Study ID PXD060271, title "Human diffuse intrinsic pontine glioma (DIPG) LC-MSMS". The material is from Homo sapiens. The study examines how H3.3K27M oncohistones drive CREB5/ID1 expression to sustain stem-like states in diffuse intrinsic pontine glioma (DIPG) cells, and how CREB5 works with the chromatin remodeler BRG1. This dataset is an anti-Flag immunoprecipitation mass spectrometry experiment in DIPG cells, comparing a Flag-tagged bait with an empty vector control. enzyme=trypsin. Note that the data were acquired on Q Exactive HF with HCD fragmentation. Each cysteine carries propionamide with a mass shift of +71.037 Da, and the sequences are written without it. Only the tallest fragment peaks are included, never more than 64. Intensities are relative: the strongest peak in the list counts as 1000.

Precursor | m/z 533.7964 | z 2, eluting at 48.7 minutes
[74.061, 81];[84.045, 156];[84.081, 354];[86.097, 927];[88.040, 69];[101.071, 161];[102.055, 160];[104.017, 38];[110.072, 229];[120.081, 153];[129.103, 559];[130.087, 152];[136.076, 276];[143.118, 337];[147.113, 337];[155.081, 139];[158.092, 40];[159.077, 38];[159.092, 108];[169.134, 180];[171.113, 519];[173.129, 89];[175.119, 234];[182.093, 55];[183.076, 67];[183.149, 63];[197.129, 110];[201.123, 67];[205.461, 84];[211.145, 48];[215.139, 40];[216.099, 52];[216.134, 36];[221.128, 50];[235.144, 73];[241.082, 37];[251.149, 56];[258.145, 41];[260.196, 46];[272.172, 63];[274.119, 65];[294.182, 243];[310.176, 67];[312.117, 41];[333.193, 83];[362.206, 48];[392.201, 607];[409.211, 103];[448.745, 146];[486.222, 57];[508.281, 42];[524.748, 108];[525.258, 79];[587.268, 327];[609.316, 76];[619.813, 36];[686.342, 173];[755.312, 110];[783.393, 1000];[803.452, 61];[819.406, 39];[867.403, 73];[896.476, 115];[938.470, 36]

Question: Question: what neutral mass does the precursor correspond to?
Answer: A neutral mass of 1065.578 Da follows from (m/z − 1.00728) × 2.

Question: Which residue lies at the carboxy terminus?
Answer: Arginine, i.e. R.

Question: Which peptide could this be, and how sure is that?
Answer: AVLPVTCHR
Est. probability: 99%
Not ruled out: none close

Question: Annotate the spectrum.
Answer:
immonium T: 74.061
immonium L/I: 86.097
immonium H: 110.072
a2: 143.118
y1-NH3: 158.092
internal-PV-CO: 169.134
b2: 171.113
internal-VT-CO: 173.129
y1: 175.119
internal-LP-CO: 183.149
internal-PV: 197.129
internal-VT: 201.123
internal-LP: 211.145
y6(2+): 392.201
y7(2+): 448.745
y3: 486.222
y4: 587.268
y5: 686.342
y6: 783.393
y7: 896.476

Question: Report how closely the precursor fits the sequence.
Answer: The m/z should be 533.7949 in theory, so the error is +2.7 ppm.

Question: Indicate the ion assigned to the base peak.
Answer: m/z 783.393 corresponds to y6, i.e. the last 6 residues (PVTCHR), charge 1+.

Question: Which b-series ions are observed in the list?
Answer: b2.